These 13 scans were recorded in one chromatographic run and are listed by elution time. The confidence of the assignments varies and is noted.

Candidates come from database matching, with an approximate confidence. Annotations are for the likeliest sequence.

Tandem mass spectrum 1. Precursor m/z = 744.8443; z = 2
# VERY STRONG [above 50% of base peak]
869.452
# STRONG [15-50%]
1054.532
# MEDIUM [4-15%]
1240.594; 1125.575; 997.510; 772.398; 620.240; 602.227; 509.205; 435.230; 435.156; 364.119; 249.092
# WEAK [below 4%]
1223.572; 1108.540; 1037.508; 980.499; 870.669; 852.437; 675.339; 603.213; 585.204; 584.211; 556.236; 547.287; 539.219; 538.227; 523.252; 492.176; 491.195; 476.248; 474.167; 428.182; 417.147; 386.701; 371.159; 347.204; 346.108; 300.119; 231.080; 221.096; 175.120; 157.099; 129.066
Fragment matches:
175.120,y1 +R
347.204,y3 +AT
476.248,y4 +E
547.287,y5 +A
675.339,y6 +Q
772.398,y7 +P
386.701,y7^2
869.452,y8 +P
435.230,y8^2
997.510,y9 +Q
1054.532,y10 +G
1125.575,y11 +A
1240.594,y12 +D
249.092,b2 +M[Oxidation]T
364.119,b3 +D
435.156,b4 +A
492.176,b5 +G
620.240,b6 +Q
1037.508,y10-NH3
1108.540,y11-NH3
1223.572,y12-NH3
231.080,b2-H2O
300.119,b3-CH4SO
346.108,b3-H2O
371.159,b4-CH4SO
417.147,b4-H2O
428.182,b5-CH4SO
474.167,b5-H2O
556.236,b6-CH4SO
602.227,b6-H2O
603.213,b6-NH3
221.096,a2
129.066,internal-AG
523.252,internal-PPQAE
Top candidate: M[Oxidation]TDAGQPPQAEATR
Probability: 99%
Other possibilities: -
Calculated mass: 1487.6675 Da
Precursor error: +4.4 ppm
Observed mass: 1487.674 Da

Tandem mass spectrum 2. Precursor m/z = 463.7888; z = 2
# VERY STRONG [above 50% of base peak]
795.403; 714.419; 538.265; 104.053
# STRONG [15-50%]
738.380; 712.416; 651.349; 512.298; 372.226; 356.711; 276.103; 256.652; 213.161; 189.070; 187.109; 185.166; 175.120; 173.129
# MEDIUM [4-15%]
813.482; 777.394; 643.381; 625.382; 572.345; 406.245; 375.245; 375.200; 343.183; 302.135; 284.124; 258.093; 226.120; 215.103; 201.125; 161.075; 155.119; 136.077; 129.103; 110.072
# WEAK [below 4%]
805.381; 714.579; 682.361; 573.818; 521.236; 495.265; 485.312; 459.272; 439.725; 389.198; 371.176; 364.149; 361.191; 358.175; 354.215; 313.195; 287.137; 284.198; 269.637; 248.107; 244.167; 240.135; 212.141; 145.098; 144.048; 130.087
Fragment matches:
372.226,y3 +PQK
485.312,y4 +L
572.345,y5 +S
643.381,y6 +A
714.419,y7 +A
813.482,y8 +V
213.161,b2 +LV
284.198,b3 +A
129.103,y1-H2O
130.087,y1-NH3
354.215,y3-H2O
185.166,a2
Top candidate: LVAASLPQK
Probability: 99%
Other possibilities: -
Calculated mass: 925.5597 Da
Precursor error: +3.6 ppm
Observed mass: 925.563 Da
Likely interfering peptide: DVSIHSLR (2+), giving y1 175.120, b2 215.103, b3 302.135, y4 512.298, y5 625.382, y6 712.416

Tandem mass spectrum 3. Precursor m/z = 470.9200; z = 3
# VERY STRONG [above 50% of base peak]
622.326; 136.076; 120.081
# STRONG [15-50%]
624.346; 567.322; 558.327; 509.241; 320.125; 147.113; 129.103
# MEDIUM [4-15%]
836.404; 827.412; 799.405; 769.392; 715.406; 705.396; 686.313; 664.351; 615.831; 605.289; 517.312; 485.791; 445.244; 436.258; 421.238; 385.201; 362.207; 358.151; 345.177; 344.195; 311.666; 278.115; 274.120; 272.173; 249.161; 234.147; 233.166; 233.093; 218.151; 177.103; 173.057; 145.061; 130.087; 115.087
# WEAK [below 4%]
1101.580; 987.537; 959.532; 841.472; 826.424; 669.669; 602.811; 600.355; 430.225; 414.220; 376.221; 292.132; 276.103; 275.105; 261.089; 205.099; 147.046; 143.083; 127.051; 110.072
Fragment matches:
147.113,y1 +K
218.151,y2 +A
376.221,y4 +SA
715.406,y7 +PEI
436.258,y8^2 +R
485.791,y9^2 +V
567.322,y10^2 +Y
624.346,y11^2 +N
278.115,b2 +YN
129.103,y1-H2O
130.087,y1-NH3
615.831,y11-NH3^2
261.089,b2-NH3
136.076,imm. Y
Top candidate: YNYVRPEISAAK
Probability: 99%
Other possibilities: -
Calculated mass: 1409.7303 Da
Precursor error: +5.6 ppm
Observed mass: 1409.738 Da
Likely interfering peptide: DGFLM[Oxidation]QSK (2+), giving b2 173.057, y2 234.147, b3 320.125, y3 362.207, y4 509.241, y5 622.326, y6 769.392

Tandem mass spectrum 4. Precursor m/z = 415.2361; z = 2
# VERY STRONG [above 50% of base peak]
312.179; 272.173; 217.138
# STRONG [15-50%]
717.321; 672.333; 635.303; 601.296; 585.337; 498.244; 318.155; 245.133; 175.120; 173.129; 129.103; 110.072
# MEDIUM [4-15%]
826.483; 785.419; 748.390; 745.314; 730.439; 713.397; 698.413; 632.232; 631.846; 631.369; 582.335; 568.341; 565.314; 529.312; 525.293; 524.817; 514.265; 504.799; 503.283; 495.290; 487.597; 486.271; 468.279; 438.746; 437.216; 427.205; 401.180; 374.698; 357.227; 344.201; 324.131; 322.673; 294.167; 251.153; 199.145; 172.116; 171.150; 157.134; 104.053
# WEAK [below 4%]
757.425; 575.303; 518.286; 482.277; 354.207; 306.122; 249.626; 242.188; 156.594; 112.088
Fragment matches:
175.120,y1 +R
272.173,y2 +P
486.271,y4 +VD
585.337,y5 +V
245.133,b2 +MI
344.201,b3 +V
217.138,a2
104.053,imm. M
112.088,imm. R-NH3
Top candidate: MIVVDPR
Probability: 95%
Other possibilities: -
Calculated mass: 828.4528 Da
Precursor error: +5.9 ppm
Observed mass: 828.458 Da
Likely interfering peptide: SLREDALKLHADHR (4+), giving y2 312.179, b3 357.227, y3 427.205, y4 498.244, b5 601.296, y5 635.303, b6 672.333, y6 748.390, b7 785.419

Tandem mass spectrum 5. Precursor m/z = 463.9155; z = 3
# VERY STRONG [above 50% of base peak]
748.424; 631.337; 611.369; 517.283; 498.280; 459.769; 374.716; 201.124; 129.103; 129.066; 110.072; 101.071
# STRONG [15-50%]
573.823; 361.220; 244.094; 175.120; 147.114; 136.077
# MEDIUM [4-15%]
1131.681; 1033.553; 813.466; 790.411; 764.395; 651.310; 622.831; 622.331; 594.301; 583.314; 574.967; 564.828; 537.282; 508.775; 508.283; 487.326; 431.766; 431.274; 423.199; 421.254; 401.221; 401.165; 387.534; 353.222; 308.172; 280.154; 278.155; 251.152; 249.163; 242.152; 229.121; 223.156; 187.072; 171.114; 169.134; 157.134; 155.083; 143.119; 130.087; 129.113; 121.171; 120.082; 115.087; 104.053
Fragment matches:
175.120,y1 +R
361.220,y3 +SV
498.280,y4 +H
611.369,y5 +I
748.424,y6 +H
374.716,y6^2
459.769,y8^2 +GI
1033.553,y9 +D
517.283,y9^2
573.823,y10^2 +I
631.337,y11^2 +D
129.066,b2 +GA
244.094,b3 +D
622.331,y11-H2O^2
622.831,y11-NH3^2
101.071,a2
143.119,internal-GI-CO
171.114,internal-GI
187.072,internal-AD
201.124,internal-DI-CO
223.156,internal-IH-CO
229.121,internal-DI
251.152,internal-IH
308.172,internal-GIH
421.254,internal-GIHI
423.199,internal-DGIH
110.072,imm. H
129.113,imm. R
Top candidate: GADIDGIHIHSVR
Probability: 99%
Other possibilities: -
Calculated mass: 1388.7161 Da
Precursor error: +6.2 ppm
Observed mass: 1388.725 Da

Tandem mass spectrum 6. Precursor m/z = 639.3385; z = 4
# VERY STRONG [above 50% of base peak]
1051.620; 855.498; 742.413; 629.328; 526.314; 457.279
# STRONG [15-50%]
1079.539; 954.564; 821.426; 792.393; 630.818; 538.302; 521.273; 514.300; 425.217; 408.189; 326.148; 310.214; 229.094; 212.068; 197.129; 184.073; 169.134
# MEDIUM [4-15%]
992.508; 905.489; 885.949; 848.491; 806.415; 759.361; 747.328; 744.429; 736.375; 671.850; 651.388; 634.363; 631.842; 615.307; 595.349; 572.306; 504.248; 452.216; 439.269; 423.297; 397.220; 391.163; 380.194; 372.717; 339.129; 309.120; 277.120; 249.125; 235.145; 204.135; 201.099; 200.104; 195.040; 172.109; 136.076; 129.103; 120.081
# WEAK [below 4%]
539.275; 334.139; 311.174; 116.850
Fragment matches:
744.429,y7
372.717,y7^2
129.103,y1-H2O
235.145,a2
136.076,imm. Y
Top candidate: YVDDINLKHGASAPLTDPTTQAVK
Probability: 60%
Other possibilities: -
Observed mass: 2553.325 Da

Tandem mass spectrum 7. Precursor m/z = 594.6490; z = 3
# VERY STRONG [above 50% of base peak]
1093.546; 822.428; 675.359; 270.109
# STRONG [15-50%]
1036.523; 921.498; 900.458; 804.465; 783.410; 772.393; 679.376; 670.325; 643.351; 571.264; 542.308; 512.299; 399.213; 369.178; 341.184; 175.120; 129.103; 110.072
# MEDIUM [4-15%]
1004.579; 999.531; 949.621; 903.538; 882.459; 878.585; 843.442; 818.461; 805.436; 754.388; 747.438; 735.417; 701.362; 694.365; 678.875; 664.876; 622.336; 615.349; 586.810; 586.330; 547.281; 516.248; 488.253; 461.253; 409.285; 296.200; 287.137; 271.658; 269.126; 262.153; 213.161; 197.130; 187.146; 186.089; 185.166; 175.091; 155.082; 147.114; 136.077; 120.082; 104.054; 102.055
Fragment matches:
175.120,y1 +R
542.308,y5
271.658,y5^2
643.351,y6 +T
772.393,y7 +E
843.442,y8 +A
900.458,y9 +G
999.531,y10 +V
571.264,b6
670.325,b7 +V
783.410,b8 +L
882.459,b9 +V
754.388,y7-H2O
921.498,b10-H2O
175.091,a2
270.109,internal-GDP
296.200,internal-PVV
369.178,internal-GDPV
409.285,internal-PVVL
102.055,imm. E
104.054,imm. M
Top candidate: MAGDPVVLVGAETPAQAR
Probability: 99%
Other possibilities: -
Calculated mass: 1780.9142 Da
Precursor error: +6.2 ppm
Observed mass: 1780.925 Da

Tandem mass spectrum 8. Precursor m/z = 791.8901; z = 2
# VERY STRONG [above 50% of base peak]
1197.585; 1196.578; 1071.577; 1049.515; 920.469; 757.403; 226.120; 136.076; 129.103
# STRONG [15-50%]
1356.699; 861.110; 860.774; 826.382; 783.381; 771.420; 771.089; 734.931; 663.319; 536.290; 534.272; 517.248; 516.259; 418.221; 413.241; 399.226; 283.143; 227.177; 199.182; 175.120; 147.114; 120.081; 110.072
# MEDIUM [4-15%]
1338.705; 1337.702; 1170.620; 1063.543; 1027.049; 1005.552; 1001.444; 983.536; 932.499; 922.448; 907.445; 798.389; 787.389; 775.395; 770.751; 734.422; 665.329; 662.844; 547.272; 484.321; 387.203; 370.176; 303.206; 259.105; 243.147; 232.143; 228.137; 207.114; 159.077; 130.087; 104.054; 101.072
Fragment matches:
175.120,y1 +R
232.143,y2 +G
418.221,y3 +W
547.272,y4 +E
757.403,y6 +PI
920.469,y7 +Y
1049.515,y8 +E
1196.578,y9 +F
662.844,y10^2 +K
259.105,b3 +SGN
387.203,b4 +K
534.272,b5 +F
663.319,b6 +E
826.382,b7 +Y
370.176,b4-NH3
516.259,b5-H2O
517.248,b5-NH3
798.389,a7
783.381,prec-NH3^2
243.147,internal-NK
120.081,imm. F
136.076,imm. Y
1197.585,y9 isotope
Top candidate: SGNKFEYPIEWGR
Probability: 99%
Other possibilities: -
Calculated mass: 1581.7576 Da
Precursor error: +5.1 ppm
Observed mass: 1581.766 Da

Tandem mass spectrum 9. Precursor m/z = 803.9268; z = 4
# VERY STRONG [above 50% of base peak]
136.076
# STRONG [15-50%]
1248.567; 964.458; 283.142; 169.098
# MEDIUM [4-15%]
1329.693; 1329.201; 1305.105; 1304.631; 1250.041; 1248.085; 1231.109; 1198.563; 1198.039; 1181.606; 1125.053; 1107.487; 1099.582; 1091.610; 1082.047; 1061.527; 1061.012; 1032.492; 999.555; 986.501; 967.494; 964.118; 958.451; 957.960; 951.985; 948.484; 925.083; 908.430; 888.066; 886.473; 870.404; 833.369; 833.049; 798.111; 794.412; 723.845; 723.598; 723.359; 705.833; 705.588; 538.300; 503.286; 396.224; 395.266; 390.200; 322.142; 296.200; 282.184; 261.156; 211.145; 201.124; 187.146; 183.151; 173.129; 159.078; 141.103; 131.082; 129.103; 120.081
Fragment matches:
951.985,y16^2
1061.012,y18^2 +SM
1125.053,y19^2 +Q
1181.606,y20^2 +I
1231.109,y21^2 +V
1329.201,y23^2 +PV
886.473,y23^3
201.124,b2 +VT
296.200,b3-H2O
538.300,b7-H2O
173.129,a2
1329.693,y23^2 isotope
Top candidate: VTIGGGAPVVIQSMTNTDTRDPEKTLDQIR
Probability: 60%
Other possibilities: -
Observed mass: 3211.678 Da

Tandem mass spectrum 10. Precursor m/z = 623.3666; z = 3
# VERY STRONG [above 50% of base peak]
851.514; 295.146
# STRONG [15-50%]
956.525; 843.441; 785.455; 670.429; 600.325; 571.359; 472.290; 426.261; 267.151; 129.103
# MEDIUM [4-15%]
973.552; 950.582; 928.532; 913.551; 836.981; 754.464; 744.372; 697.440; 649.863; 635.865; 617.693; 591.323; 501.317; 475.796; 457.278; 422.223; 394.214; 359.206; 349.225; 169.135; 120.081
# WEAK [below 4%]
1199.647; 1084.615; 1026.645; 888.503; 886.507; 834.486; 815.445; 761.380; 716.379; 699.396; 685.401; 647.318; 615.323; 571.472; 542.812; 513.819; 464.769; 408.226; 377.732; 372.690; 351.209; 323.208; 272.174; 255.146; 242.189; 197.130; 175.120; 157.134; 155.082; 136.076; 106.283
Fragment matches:
175.120,y1 +R
913.551,y8
457.278,y8^2
1026.645,y9 +L
513.819,y9^2
685.401,y12^2 +LET
617.693,prec-NH3^3
Top candidate: AQWILETLRLGLEGIR
Probability: 90%
Other possibilities: -
Calculated mass: 1867.0680 Da
Precursor error: +5.3 ppm
Observed mass: 1867.078 Da

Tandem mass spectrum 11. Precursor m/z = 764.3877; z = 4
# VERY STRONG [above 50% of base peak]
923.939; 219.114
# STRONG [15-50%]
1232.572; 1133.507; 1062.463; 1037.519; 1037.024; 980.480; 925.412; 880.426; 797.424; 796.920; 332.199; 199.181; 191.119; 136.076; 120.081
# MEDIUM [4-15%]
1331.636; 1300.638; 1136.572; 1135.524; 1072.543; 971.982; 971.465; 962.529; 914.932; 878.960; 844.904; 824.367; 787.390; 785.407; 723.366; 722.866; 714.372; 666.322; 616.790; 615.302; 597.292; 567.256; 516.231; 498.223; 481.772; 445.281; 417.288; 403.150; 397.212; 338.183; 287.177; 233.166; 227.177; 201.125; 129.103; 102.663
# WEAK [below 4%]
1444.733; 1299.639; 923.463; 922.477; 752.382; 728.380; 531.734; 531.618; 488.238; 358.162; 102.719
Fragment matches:
962.529,y8
481.772,y8^2
796.920,y14^2
531.618,y14^3
752.382,b7
980.480,b9 +VE
1037.519,b10 +G
1136.572,b11 +V
1299.639,b12 +Y
129.103,y1-H2O
1232.572,b22-NH3^2
233.166,a2
397.212,internal-PAVE
120.081,imm. F
136.076,imm. Y
797.424,y14^2 isotope
1300.638,b12 isotope
Top candidate: FLEGHPAVEGVYYPGLESFPQYDLAKK
Probability: 90%
Other possibilities: -
Calculated mass: 3053.5175 Da
Precursor error: +1.4 ppm
Observed mass: 3053.522 Da
Likely interfering peptide: FALISADELVVAHTNENEYR (3+), giving b2 219.114, b3 332.199, y2 338.183, b4 445.281, y8 1062.463, y11 1331.636

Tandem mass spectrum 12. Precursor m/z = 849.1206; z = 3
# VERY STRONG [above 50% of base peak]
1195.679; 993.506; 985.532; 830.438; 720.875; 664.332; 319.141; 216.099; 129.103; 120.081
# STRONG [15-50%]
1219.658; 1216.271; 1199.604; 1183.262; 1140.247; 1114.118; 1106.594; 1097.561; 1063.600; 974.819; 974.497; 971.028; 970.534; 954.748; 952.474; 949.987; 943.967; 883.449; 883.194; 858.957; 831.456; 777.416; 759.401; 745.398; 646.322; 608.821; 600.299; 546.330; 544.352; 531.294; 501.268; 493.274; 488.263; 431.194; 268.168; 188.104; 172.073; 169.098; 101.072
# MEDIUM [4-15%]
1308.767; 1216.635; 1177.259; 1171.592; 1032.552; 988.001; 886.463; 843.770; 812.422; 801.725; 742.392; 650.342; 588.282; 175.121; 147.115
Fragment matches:
147.115,y1 +K
546.330,y5
985.532,y9
493.274,y9^2
1195.679,y11 +PL
1308.767,y12 +L
970.534,y18^2
1063.600,y20^2 +SV
1114.118,y21^2 +T
172.073,b2 +NG
319.141,b3 +F
943.967,b18^2
129.103,y1-H2O
588.282,b6-H2O
120.081,imm. F
971.028,y18^2 isotope
Top candidate: NGFTSVMIDGSKLPLPDNIALTNK
Probability: 90%
Other possibilities: -
Calculated mass: 2544.3258 Da
Precursor error: +5.6 ppm
Observed mass: 2544.340 Da
Likely interfering peptide: HRTAFAGATTGQQLLYALDEQVR (3+), giving y1 175.121, y4 531.294, y5 646.322, y6 759.401, b8 812.422, y8 993.506, y9 1106.594, b12 1199.604

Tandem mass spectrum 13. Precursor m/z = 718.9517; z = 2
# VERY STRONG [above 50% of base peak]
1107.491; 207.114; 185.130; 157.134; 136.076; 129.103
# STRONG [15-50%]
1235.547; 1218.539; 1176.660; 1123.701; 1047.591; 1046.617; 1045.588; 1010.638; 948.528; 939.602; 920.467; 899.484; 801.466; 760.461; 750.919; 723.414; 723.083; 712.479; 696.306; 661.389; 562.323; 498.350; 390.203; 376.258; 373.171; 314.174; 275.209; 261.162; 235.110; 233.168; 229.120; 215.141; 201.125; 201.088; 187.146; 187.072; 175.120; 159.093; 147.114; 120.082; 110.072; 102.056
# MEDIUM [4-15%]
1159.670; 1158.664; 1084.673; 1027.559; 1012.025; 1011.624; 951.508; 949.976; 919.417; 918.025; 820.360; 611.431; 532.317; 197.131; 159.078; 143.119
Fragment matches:
175.120,y1 +R
498.350,y4 +PIL
611.431,y5 +L
712.479,y6 +T
939.602,y8 +NI
1010.638,y9 +A
185.130,b2 +AL
314.174,b3 +E
157.134,a2
102.056,imm. E
Top candidate: ALEIANITLPILR
Probability: 99%
Other possibilities: -
Calculated mass: 1435.8762 Da
Precursor error: +8.8 ppm
Observed mass: 1435.889 Da
Likely interfering peptide: IAWEEAEHASKFAELLGEVVVADTKK (4+), giving y1 147.114, y2 275.209, y3 376.258, y5 562.323, y6 661.389, y7 760.461

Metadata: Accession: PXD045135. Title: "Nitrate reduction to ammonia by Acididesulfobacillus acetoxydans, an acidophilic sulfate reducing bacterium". Sample from Acididesulfobacillus acetoxydans. Recorded for this sample: strain: DSM 29876; material: cells; medium: anoxic basal medium with glycerol and yeast extract; time: mid-exponential phase; treatment: nitrate as electron acceptor (20 mM nitrate). Digestion was done with trypsin. Acquisition: HCD on Orbitrap Exploris 480.